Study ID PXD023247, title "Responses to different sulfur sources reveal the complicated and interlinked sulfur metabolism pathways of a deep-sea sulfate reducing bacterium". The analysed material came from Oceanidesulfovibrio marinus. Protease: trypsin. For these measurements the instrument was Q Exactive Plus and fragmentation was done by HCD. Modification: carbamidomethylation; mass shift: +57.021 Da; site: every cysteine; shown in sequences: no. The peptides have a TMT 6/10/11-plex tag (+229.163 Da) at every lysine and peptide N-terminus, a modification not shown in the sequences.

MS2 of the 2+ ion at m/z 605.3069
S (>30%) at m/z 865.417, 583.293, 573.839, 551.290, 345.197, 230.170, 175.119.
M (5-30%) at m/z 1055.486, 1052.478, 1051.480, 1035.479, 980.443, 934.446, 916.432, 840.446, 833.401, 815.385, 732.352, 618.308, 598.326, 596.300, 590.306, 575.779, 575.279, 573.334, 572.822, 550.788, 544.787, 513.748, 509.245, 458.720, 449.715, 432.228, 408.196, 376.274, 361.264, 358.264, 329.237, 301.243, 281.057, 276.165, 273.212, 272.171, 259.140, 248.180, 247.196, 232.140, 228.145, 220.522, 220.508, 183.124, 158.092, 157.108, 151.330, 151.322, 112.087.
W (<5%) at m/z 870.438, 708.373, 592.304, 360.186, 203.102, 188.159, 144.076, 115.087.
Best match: DSWNTTTR
How sure: firm
Modifications: only the fixed ones
Molecular formula: C48[13C]4H81N14[15N]O18
Precursor error: +0.3 ppm
Explained intensity: 39%
Protein: GAK system ATP-grasp enzyme (DQK91_12535, A0A6P1ZIP2)
Measured neutral mass: 1208.599 Da
Peak annotations:
ion	m/z
imm R-NH3	112.087
y(1)-H2O	157.108
y(1)-NH3	158.092
y(1)	175.119
intact tag	230.170
y(2)-NH3	259.140
y(2)	276.165
b(1)	345.197
y(3)-NH3	360.186
b(2)	432.228
y(5)-NH3	575.279
y(5)	592.304
precursor-H2O^2+	596.300
b(3)	618.308
b(4)	732.352
b(5)-H2O	815.385
b(5)	833.401
y(7)	865.417
b(6)-H2O	916.432
b(6)	934.446